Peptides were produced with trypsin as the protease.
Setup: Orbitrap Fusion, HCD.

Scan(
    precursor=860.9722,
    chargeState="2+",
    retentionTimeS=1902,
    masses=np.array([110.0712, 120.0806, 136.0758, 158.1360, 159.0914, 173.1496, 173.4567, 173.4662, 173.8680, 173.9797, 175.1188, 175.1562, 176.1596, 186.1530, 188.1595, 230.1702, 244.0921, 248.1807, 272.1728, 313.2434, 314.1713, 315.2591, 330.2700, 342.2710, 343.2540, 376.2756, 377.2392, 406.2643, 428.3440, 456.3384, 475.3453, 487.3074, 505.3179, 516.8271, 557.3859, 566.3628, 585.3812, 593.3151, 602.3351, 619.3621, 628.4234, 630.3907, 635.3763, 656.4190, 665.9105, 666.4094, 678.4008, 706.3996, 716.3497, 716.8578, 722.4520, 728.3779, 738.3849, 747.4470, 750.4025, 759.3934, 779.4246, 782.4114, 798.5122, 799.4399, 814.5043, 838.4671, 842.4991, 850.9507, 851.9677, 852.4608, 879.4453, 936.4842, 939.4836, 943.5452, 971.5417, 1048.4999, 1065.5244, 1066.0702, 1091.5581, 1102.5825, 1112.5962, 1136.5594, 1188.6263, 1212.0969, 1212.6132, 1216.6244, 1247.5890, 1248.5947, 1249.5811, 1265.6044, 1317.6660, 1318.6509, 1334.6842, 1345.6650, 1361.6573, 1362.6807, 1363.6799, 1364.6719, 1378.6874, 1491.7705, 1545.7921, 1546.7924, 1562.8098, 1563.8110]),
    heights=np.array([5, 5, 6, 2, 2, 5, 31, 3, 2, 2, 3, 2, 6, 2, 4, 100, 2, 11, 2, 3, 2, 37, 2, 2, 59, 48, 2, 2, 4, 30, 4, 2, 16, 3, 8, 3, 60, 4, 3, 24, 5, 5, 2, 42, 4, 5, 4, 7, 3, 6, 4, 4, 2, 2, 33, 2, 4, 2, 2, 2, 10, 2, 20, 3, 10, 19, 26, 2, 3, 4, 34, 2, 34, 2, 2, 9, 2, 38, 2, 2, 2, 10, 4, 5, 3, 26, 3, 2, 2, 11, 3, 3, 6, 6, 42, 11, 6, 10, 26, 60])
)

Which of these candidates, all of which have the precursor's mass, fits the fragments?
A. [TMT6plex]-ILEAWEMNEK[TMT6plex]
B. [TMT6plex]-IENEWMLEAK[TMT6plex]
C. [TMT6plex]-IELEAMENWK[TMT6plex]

A, namely [TMT6plex]-ILEAWEMNEK[TMT6plex]. Matched b and y ion counts: 18 for A, 4 for B and 7 for C.

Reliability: high
Matched peaks:
230.1702 → cleaved tag
585.3812 → b3
343.2540 → b1
376.2756 → y1
1378.6874 → y9
656.4190 → b4
1136.5594 → y7
315.2591 → a1
1065.5244 → y6
971.5417 → b6
750.4025 → y4
456.3384 → b2
1265.6044 → y8
879.4453 → y5
619.3621 → y3
842.4991 → b5
852.4608 → parent-NH3²⁺
505.3179 → y2
1345.6650 → b9
851.9677 → parent-H2O²⁺
1216.6244 → b8
814.5043 → a5
1102.5825 → b7
557.3859 → a3
1248.5947 → y8-H2O isotope
628.4234 → a4
428.3440 → a2
943.5452 → a6
1247.5890 → y8-H2O
1317.6660 → a9
1361.6573 → y9-NH3
602.3351 → y3-NH3
1188.6263 → a8
159.0914 → imm(W)
1048.4999 → y6-NH3
487.3074 → y2-H2O
314.1713 → internal LEA
244.0921 → internal NE
Looks chimeric with: [TMT6plex]-EFSLPPC[Carbamidomethyl]VDEK[TMT6plex]DVTYSYGLGSC[Carbamidomethyl]VK[TMT6plex], 4+, precursor 860.19. Ions: y2 475.3453, b3 593.3151, y3 635.3763, b4 706.3996, y5 779.4246, y8 1112.5962, y12 1562.8098